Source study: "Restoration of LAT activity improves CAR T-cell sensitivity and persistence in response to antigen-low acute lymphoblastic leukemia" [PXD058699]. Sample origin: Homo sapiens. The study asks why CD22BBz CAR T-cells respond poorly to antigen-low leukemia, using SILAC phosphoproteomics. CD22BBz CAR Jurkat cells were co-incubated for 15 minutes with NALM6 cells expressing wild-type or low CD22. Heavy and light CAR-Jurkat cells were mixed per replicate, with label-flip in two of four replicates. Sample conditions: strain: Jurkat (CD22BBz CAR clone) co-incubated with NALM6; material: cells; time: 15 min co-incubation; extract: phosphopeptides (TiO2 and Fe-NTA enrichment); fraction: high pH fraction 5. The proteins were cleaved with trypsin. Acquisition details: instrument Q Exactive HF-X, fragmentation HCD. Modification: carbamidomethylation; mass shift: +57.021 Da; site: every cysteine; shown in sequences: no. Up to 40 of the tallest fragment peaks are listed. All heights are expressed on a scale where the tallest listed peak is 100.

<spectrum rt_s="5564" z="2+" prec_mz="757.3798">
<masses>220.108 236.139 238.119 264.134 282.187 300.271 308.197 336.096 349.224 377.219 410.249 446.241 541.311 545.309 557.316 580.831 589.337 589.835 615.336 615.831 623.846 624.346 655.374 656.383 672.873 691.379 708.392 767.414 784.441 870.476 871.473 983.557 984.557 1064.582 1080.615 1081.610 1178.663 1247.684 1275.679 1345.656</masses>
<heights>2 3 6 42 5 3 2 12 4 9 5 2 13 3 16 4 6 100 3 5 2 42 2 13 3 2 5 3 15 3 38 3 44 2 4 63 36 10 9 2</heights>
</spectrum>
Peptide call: APS(ph)PPLSQVFQTR(+6)
Estimated probability: 99%
Molecular formula: C58[13C]6H103N18O22P
Theoretical neutral mass: 1512.7433 Da
Error: +1.1 ppm
Ion assignments: {"589.835": "y10^2", "1081.610": "y9", "984.557": "y8", "624.346": "y11-98^2", "871.473": "y7", "1178.663": "y10", "557.316": "y4", "784.441": "y6", "541.311": "y9^2", "656.383": "y5", "336.096": "b3", "1247.684": "y11-98", "238.119": "b3-98", "708.392": "p-98^2", "282.187": "y2", "410.249": "y3", "580.831": "y10-18^2", "672.873": "y12-98^2", "545.309": "b6-98", "767.414": "y6-17", "1064.582": "y9-17", "308.197": "PPL internal", "1345.656": "y11"}